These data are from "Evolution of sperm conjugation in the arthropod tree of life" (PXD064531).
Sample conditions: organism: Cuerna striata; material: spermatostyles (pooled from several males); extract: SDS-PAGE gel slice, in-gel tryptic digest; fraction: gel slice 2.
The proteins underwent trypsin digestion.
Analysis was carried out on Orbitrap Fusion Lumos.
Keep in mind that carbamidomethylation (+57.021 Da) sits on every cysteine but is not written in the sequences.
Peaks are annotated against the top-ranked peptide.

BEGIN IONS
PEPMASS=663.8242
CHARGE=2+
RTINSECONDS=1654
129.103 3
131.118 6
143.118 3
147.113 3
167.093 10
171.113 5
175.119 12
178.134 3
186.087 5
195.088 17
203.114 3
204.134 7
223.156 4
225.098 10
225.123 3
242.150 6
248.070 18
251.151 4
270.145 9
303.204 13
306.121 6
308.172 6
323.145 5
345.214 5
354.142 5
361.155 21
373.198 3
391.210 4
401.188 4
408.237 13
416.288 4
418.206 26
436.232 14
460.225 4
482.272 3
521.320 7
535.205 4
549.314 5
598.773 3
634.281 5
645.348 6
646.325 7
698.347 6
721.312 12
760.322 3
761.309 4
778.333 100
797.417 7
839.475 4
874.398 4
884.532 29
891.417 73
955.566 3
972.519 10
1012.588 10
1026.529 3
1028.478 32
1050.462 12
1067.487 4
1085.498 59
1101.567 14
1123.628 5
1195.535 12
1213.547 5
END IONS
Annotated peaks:
175.119,y1 +R
418.206,y3 +NE
634.281,y5 +TD
721.312,y6 +S
778.333,y7 +G
891.417,y8 +L
1028.478,y9 +H
1085.498,y10 +G
1213.547,y11 +Q
242.150,b2 +LQ
436.232,b4 +GH
549.314,b5 +L
760.322,y7-H2O
761.309,y7-NH3
874.398,y8-NH3
1067.487,y10-H2O
598.773,y11-NH3++
225.123,b2-NH3
408.237,a4
521.320,a5
143.118,int. LG-CO
167.093,int. GH-CO
171.113,int. LG
186.087,int. QG
195.088,int. GH
223.156,int. HL-CO
251.151,int. HL
308.172,int. GHL
323.145,int. QGH
Putative peptide: LQGHLGSTDNER (confident, 99%)
Modifications: none; Chemical formula: C53H87N19O21; Theoretical neutral mass: 1325.6324 Da; Precursor mass error: +1.1 ppm; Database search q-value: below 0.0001; Source protein: Dynein regulatory complex protein 1 (g.11809, A0A1B6H2U9); Position in protein: 462-473; Precursor neutral mass: 1325.634 Da